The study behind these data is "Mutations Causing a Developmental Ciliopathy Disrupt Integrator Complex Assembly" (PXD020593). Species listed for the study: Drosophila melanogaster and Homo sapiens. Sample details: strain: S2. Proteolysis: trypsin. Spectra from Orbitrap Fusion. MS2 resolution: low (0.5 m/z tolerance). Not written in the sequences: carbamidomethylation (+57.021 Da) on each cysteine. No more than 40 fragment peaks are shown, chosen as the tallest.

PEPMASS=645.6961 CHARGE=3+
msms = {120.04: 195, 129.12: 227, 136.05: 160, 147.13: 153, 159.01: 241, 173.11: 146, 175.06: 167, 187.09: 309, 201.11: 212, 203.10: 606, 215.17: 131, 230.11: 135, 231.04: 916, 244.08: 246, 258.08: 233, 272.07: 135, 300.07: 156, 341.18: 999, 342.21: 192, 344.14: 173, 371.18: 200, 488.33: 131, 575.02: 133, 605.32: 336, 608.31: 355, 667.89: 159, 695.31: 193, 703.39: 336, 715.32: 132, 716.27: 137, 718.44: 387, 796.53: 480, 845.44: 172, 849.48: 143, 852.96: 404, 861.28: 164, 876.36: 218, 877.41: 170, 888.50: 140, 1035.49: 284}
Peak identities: 341.18 -> y3; 231.04 -> b2; 203.10 -> a2; 796.53 -> y14++; 852.96 -> y15++; 608.31 -> y6; 703.39 -> y13++ or y7-H2O; 1035.49 -> y10; 244.08 -> y2; 159.01 -> Imm-W; 129.12 -> y1-H2O; 344.14 -> b3; 667.89 -> y12++; 147.13 -> y1; 849.48 -> y8; 575.02 -> y11++
Peptide matches:
* TELWAWLADKLPGLPPK (prob. 0.99)
Precursor mass error: -0.1 ppm
Bond coverage: 10 of 16